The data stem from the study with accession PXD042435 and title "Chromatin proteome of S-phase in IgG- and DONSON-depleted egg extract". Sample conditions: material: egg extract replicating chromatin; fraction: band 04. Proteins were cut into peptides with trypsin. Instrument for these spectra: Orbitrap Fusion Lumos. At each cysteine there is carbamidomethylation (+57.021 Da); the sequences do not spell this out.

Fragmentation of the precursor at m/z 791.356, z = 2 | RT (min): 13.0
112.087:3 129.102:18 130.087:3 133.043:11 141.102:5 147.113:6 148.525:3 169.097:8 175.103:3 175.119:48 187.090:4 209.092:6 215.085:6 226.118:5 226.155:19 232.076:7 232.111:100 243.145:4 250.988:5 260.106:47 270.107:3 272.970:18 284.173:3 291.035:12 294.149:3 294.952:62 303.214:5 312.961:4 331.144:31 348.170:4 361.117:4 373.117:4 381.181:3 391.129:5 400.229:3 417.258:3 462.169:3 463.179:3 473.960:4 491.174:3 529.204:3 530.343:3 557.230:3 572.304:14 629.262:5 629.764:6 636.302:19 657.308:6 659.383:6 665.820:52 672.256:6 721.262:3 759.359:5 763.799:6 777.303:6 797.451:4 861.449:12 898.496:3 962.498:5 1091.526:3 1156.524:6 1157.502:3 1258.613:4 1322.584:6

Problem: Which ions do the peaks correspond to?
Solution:
a2	232.111
b2	260.106
b3	331.144
y6	636.302
y1-H2O	129.102
y6-CH4SO	572.304
y8	861.449
a1	133.043
y1	147.113
internal CET	391.129
parent-CH4SO 2+	759.359
y9	962.498
y8-CH4SO	797.451
internal ACE	361.117
internal CET-H2O	373.117
y12-CH4SO	1258.613
y2	294.149
y3	381.181
internal ACET	462.169
a4	463.179
b6	721.262
y9-CH4SO	898.496
b4	491.174
y1-NH3	130.087

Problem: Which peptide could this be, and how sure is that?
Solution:
- CVACETPKPGTSM[Oxidation]K 0.99

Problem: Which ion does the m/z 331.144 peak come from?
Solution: The ion at m/z 331.144 is b3, corresponding to the first 3 residues (CVA), charge 1+.

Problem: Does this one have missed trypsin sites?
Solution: The peptide contains none.

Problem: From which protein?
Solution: Nuclear pore complex protein Nup153 (nup153.S, A0A1L8FSD4), residues 733 to 746.

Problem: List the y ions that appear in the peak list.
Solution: y1, y2, y3, y6, y8 and y9.